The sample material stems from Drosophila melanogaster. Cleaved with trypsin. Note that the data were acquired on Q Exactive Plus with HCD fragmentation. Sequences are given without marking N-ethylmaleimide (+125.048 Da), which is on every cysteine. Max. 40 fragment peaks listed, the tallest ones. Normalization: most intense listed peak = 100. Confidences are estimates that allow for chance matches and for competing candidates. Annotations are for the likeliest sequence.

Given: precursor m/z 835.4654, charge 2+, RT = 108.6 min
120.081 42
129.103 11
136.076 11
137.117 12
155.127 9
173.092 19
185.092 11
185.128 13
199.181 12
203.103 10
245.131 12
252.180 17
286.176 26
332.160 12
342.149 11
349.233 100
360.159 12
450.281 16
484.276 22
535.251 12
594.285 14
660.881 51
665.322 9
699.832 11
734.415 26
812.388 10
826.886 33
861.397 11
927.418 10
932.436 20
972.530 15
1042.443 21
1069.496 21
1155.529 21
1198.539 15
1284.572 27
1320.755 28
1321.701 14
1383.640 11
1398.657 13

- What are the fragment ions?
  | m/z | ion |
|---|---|
| 349.233 | y3 |
| 660.881 | y11(2+) |
| 120.081 | imm F |
| 1320.755 | y11 |
| 734.415 | y12(2+) |
| 252.180 | y2 |
| 450.281 | y4 |
| 1321.701 | b11 |
| 332.160 | b3-H2O |
| 137.117 | y1-H2O |
| 245.131 | FP internal |
| 136.076 | imm Y |
| 185.092 | b2-H2O |
| 203.103 | b2 |
| 155.127 | y1 |

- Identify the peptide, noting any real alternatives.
  TTFPFK[+8.0142]DYIVTPPK[+8.0142]
Confidence: almost certain, 99%

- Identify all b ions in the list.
  b2 and b11.

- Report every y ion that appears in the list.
  y1, y2, y3, y4, y11 and y12.

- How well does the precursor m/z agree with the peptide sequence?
  m/z calculated: 835.4622. Resulting error: +3.9 ppm.

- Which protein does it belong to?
  Adipocyte plasma membrane-associated protein Hemomucin (Hmu, Q9VB46), residues 31 to 44.